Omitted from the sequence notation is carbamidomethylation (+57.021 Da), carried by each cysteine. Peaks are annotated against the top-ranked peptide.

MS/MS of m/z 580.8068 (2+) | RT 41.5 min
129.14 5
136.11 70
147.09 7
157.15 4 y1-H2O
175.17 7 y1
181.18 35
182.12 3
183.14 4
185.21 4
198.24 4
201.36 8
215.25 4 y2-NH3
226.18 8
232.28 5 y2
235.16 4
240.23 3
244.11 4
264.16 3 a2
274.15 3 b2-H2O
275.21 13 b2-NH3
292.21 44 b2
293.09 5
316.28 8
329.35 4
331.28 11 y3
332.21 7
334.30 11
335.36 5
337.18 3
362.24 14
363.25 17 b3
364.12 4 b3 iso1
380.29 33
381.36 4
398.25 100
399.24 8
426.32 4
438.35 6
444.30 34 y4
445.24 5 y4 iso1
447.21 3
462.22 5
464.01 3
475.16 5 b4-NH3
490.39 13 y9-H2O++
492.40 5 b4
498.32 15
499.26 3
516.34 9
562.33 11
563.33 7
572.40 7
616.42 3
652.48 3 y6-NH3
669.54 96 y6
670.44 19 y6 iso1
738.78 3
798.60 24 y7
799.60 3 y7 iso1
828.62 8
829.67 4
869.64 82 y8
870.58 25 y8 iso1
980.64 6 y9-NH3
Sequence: YQAEPQIVGR [near certain, 99%]
PTMs: none
Elemental formula: C51H81N15O16
Explained intensity: 49%
Bonds covered: 7 of 9
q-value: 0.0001
Protein: peptidylprolyl isomerase (DR_0071, Q9RY79)
Species: Deinococcus radiodurans
Observed mass: 1159.599 Da
Residues the ladder does not order: Y1-Q2, P5-Q6

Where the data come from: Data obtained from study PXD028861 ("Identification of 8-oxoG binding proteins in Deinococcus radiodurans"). In terms of species, the sample is from Deinococcus radiodurans R1 = ATCC 13939 = DSM 20539. Cleavage enzyme: trypsin. Fragmentation: HCD. Low-resolution MS/MS; allow 0.5 m/z on fragment masses.